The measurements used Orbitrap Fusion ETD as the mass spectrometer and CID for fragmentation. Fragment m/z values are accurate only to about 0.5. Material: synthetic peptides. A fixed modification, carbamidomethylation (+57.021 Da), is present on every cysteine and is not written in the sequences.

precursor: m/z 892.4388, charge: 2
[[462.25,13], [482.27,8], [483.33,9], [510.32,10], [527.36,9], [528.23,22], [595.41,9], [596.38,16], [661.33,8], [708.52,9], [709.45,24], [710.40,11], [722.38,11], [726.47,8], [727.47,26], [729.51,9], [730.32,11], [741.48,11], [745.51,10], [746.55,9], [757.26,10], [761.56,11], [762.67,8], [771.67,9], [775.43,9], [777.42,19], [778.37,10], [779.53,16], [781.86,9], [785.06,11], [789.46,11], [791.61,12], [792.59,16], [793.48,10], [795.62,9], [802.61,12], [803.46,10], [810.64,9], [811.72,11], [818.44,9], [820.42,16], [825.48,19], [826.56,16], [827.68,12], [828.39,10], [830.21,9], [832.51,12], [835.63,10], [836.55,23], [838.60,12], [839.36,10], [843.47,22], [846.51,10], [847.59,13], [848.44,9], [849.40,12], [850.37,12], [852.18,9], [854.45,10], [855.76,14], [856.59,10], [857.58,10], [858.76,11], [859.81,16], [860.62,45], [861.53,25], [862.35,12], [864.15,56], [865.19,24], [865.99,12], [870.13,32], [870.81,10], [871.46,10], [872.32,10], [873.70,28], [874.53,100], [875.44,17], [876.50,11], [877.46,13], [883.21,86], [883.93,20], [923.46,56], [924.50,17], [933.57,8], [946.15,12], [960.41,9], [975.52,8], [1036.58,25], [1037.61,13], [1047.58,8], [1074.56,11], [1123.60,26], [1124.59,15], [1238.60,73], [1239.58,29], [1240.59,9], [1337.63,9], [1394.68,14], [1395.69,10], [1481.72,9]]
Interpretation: GSGTSGVDSLSNFIESVK [99%]
Calculated monoisotopic mass: 1782.8636 Da
Share of listed intensity explained: 34%
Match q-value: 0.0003
Observed mass: 1782.863 Da
Peptide ends: one end was not made by the enzyme
Stretches of unproven order: G3-T4, F13-I14, E15-K18
Marked peaks: 462.25 = y4; 722.38 = y6; 836.55 = y7; 923.46 = y8; 1036.58 = y9; 1123.60 = y10; 1238.60 = y11; 1337.63 = y12; 1394.68 = y13; 1481.72 = y14; 820.42 = y16²⁺; 864.15 = y17²⁺; 661.33 = b8; 818.44 = y7-H2O; 528.23 = b7-H2O; 730.32 = b9-H2O; 883.21 = precursor-H2O²⁺; 924.50 = y8+i; 1037.61 = y9+i; 1124.59 = y10+i; 1239.58 = y11+i; 1395.69 = y13+i